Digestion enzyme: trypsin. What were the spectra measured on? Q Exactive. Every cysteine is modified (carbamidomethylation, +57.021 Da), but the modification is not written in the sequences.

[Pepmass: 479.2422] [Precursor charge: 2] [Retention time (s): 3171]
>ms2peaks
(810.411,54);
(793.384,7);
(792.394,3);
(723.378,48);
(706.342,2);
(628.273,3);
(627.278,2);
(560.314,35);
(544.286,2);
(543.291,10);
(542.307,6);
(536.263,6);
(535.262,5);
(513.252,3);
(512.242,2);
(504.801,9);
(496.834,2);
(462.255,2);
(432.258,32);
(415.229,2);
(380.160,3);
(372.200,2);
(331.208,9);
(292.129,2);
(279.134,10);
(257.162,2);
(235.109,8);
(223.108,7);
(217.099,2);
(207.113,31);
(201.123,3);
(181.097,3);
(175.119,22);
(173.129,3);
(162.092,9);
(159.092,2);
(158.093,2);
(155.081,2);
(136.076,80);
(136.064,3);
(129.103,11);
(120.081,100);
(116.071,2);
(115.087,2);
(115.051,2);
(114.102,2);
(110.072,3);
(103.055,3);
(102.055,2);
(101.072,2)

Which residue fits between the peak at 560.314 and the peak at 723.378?
Gap 163.064: tyrosine (Y), residue mass 163.063.

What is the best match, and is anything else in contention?
FSYQTGVR (firm, 99%)

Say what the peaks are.
101.07 [imm. Q], 120.08 [imm. F], 136.08 [imm. Y], 158.09 [y(1)-NH3], 175.12 [y(1)], 207.11 [a(2)], 217.10 [b(2)-H2O], 235.11 [b(2)], 257.16 [y(2)-NH3], 292.13 [internal-YQ], 331.21 [y(3)], 380.16 [b(3)-H2O], 415.23 [y(4)-NH3], 432.26 [y(4)], 542.31 [y(5)-H2O], 543.29 [y(5)-NH3], 560.31 [y(5)], 627.28 [b(5)], 723.38 [y(6)], 792.39 [y(7)-H2O], 793.38 [y(7)-NH3], 810.41 [y(7)]

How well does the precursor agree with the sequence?
With a calculated m/z of 479.2431, the error comes to -1.8 ppm.